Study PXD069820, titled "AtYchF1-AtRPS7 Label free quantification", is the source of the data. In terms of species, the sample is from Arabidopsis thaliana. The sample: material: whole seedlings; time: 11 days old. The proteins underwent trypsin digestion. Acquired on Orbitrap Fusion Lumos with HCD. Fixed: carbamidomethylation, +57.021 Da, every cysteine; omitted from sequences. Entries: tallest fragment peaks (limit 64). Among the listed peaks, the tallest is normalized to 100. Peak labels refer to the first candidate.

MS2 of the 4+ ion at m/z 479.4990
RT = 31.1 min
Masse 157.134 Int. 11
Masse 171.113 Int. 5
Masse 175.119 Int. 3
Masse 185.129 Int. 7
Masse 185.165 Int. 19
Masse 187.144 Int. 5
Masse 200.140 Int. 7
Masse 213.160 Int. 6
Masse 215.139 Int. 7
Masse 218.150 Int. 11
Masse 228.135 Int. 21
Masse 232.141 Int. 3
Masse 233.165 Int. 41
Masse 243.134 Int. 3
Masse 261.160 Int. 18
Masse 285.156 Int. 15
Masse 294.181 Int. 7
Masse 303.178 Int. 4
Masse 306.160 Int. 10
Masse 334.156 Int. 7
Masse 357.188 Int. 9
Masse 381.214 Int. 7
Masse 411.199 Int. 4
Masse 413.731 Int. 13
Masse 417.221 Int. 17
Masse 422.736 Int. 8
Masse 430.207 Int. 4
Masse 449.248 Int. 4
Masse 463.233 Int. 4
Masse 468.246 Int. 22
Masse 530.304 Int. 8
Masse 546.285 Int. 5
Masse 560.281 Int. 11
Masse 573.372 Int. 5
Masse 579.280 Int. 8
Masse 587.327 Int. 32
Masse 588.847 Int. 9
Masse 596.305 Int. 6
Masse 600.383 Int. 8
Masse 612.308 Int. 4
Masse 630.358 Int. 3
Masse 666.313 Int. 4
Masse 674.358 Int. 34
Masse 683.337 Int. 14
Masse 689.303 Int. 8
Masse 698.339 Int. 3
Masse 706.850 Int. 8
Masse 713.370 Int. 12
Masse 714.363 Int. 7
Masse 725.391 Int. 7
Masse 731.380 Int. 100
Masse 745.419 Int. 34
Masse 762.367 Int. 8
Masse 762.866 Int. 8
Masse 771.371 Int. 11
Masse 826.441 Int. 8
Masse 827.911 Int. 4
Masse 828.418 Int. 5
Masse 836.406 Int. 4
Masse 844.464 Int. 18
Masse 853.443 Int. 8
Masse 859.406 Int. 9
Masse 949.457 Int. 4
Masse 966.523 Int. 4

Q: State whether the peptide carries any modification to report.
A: No, none to report.

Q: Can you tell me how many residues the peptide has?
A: 17 amino acid residues.

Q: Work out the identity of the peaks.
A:
| m/z | ion |
|---|---|
| 218.150 | y2 |
| 381.214 | y3 |
| 468.246 | y4 |
| 596.305 | y5 |
| 683.337 | y6 |
| 853.443 | y8 |
| 966.523 | y9 |
| 706.850 | y13^2+ |
| 771.371 | y14^2+ |
| 827.911 | y15^2+ |
| 261.160 | b2 |
| 949.457 | b8 |
| 560.281 | b10^2+ |
| 200.140 | y2-H2O |
| 579.280 | y5-NH3 |
| 666.313 | y6-NH3 |
| 612.308 | y11-NH3^2+ |
| 698.339 | y13-NH3^2+ |
| 762.367 | y14-H2O^2+ |
| 762.866 | y14-NH3^2+ |
| 233.165 | a2 |
| 828.418 | y15^2+ 13C |

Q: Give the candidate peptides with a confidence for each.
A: IFLEDGHHIGISQSYAK
Assignment confidence: almost certain

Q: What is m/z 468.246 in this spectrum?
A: Ion: y4. m/z: 468.246. Corresponds to the last 4 residues (SYAK), charge 1+.

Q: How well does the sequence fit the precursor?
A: A theoretical m/z of 479.4982 puts the error at +1.7 ppm.

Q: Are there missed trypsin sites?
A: No missed cleavages.